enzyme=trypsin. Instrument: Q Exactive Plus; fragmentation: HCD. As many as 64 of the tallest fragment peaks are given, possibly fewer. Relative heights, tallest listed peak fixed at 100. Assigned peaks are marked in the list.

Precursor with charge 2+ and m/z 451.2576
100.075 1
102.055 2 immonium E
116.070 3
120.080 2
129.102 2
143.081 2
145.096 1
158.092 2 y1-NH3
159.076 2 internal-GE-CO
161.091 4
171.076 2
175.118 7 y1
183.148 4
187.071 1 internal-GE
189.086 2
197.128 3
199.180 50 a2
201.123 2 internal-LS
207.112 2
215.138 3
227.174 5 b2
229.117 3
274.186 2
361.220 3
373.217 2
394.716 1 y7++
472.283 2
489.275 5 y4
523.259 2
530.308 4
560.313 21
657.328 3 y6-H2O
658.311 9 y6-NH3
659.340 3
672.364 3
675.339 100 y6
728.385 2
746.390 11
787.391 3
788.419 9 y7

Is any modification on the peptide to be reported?
No reportable modification.

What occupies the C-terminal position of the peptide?
Arginine, written R.

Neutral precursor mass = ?
M = (m/z − 1.00728) × 2 = 900.501 Da.

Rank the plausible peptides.
LLGENLSR [probable]

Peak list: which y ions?
y1, y4, y6 and y7.